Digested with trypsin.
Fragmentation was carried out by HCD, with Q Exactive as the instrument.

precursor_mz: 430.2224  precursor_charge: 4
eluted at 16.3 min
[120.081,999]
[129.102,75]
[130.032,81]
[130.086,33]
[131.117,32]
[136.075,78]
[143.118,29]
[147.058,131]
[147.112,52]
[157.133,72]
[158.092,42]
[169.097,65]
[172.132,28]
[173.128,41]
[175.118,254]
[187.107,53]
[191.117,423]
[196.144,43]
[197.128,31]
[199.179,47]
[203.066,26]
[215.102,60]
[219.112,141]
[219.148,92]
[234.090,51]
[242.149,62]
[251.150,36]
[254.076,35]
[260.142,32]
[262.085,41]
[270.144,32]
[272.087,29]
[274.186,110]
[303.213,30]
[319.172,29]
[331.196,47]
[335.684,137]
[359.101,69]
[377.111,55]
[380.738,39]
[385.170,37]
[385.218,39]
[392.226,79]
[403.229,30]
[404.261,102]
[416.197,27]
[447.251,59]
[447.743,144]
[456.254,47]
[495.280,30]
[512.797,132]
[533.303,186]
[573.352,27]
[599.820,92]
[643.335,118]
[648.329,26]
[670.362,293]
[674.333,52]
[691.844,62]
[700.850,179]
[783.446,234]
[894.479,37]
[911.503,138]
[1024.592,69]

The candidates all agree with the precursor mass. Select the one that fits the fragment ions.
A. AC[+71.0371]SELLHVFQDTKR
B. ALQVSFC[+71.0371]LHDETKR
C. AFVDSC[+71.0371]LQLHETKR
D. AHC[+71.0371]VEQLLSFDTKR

C

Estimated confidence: fairly high, 90%
Explained peaks:
120.081	immonium F
158.092	y1-NH3
175.118	y1
187.107	int VD-CO
191.117	a2
203.066	int DS
215.102	int VD
219.112	b2
234.090	int SC[+71.0371]-CO
242.149	int LQ
251.150	int LH
262.085	int SC[+71.0371]
303.213	y2
335.684	y5++
359.101	int DSC[+71.0371]-H2O
377.111	int DSC[+71.0371]
392.226	y6++
404.261	y3
416.197	int C[+71.0371]LQ
447.251	y7-H2O++
447.743	y7-NH3++
456.254	y7++
512.797	y8++
533.303	y4
599.820	y9++
643.335	y10++
670.362	y5
691.844	y11-H2O++
700.850	y11++
783.446	y6
894.479	y7-NH3
911.503	y7
1024.592	y8